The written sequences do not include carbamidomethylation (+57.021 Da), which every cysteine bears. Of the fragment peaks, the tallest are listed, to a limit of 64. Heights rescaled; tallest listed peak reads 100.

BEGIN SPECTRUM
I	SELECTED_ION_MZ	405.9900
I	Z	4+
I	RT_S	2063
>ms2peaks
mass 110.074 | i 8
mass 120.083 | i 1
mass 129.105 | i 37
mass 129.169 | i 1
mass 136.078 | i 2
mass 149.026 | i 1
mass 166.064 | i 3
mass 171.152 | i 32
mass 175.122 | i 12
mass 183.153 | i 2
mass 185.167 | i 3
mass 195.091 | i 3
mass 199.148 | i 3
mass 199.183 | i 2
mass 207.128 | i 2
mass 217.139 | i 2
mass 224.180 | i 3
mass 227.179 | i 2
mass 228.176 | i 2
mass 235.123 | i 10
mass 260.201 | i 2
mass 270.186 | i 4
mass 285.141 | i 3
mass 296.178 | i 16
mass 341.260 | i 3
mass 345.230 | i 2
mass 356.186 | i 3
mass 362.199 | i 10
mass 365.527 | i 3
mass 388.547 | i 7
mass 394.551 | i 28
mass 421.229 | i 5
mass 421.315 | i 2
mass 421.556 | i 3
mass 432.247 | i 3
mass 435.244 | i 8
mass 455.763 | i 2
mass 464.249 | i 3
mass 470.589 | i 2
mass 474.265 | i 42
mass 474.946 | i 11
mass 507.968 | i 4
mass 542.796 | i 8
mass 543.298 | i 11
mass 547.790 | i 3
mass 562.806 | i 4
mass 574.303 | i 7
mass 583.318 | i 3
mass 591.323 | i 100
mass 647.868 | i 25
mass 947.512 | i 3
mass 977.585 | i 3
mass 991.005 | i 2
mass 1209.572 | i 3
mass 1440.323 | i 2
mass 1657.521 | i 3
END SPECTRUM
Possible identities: {"VVKLPHGLGEPYRR": 0.99}
PTMs: none
Precursor mass error: +3.0 ppm
Matched intensity: 71%
Cleavages seen: 8 of 13
Protein's organism: Homo sapiens
Annotated peaks: imm H 110.074, imm Y 136.078, a2 171.152, y1 175.122, int HG 195.091, b2 199.148, int PH-CO 207.128, int VK 228.176, int PH 235.123, y4++ 296.178, int VKL 341.260, y9+++ 362.199, y10+++ 394.551, y11+++ 432.247, y8++ 474.265, y12+++ 474.946, y13+++ 507.968, y9++ 542.796, y9++ isotope 543.298, y10++ 591.323, y11++ 647.868

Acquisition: This sample is of Homo sapiens origin. Digestion protease: trypsin. Which fragmentation method? HCD.